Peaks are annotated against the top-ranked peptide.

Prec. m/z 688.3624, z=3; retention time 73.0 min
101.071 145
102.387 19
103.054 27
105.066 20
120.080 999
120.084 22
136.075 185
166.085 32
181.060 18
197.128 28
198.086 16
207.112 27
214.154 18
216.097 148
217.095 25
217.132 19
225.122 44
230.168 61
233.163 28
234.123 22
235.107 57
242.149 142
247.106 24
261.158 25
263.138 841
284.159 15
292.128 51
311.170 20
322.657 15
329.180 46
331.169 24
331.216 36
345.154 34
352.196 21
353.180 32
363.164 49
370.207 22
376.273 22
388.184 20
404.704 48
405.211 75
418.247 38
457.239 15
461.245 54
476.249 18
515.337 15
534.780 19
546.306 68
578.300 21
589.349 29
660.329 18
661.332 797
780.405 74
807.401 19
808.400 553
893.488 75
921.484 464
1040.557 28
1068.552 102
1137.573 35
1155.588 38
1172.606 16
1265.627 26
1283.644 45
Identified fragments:
- 166.085: y1 +F
- 263.138: y2 +P
- 331.216: b1 +[+229.1629]-T
- 418.247: b2 +S
- 546.306: b3 +Q
- 661.332: b4 +D
- 808.400: b5 +F
- 921.484: b6 +L
- 1068.552: b7 +F
- 1155.588: b8 +S
- 1283.644: b9 +Q
- 1137.573: b8-H2O
- 1265.627: b9-H2O
- 780.405: a5
- 893.488: a6
- 1040.557: a7
- 198.086: internal-SQ-H2O
- 207.112: internal-FS-CO
- 214.154: internal-QL-CO
- 216.097: internal-SQ
- 217.095: internal-FS-H2O
- 233.163: internal-FL-CO
- 235.107: internal-FS
- 242.149: internal-QL
- 261.158: internal-FL
- 292.128: internal-QY
- 311.170: internal-SQL-H2O
- 329.180: internal-SQL
- 345.154: internal-FSQ-H2O
- 363.164: internal-FSQ
- 370.207: internal-QLQ
- 405.211: internal-LQY
- 457.239: internal-SQLQ
- 476.249: internal-LFSQ
- 101.071: immonium Q
- 120.080: immonium F
- 136.075: immonium Y
- 230.168: intact tag
Interpretation: [+229.1629]-TSQDFLFSQLQYLPF (secure)
Matched intensity: 90%
Bonds covered: 11 of 14
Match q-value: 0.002
Organism: Homo sapiens
Neutral mass: 2062.065 Da

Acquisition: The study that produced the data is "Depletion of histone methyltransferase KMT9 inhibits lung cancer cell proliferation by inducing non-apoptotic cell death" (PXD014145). Source species: Homo sapiens. The study asks what the histone methyltransferase KMT9 does in lung cancer cells. A549 lung adenocarcinoma cells were transfected with control siRNA or siRNA against KMT9alpha (4 replicates each), and proteomes were compared by TMT multiplexing alongside RNA-Seq and functional assays. Recorded for this sample: strain: A549; material: cells; time: 3 days after transfection; medium: DMEM with 10% fetal calf serum; mixed conditions: siControl and siKMT9alpha knock-down, 4 replicates each. Proteins were proteolysed with trypsin. Spectra were acquired by HCD fragmentation; the instrument was Q Exactive.